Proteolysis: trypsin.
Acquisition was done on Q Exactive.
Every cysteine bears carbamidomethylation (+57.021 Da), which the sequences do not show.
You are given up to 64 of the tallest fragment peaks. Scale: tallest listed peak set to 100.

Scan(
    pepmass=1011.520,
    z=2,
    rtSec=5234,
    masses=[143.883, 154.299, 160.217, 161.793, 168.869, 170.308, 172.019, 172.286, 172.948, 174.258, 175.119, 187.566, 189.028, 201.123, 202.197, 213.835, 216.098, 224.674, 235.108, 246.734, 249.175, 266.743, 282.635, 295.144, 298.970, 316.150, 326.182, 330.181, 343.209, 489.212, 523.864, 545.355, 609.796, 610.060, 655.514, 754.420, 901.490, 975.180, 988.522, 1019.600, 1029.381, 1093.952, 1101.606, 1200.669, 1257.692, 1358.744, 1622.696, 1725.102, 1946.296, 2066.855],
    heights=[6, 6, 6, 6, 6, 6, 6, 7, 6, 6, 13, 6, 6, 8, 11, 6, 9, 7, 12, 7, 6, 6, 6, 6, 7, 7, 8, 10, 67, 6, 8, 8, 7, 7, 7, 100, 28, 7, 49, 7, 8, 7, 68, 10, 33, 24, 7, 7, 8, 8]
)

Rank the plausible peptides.
- FSLDSNTGVLSFPNSLPAR (firm)

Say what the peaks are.
m/z 175.119: y1
m/z 201.123: int SL
m/z 216.098: int NT
m/z 235.108: b2
m/z 316.150: int SLD
m/z 326.182: y3-NH3
m/z 330.181: b3-H2O
m/z 343.209: y3
m/z 754.420: y7
m/z 901.490: y8
m/z 988.522: y9
m/z 1101.606: y10
m/z 1200.669: y11
m/z 1257.692: y12
m/z 1358.744: y13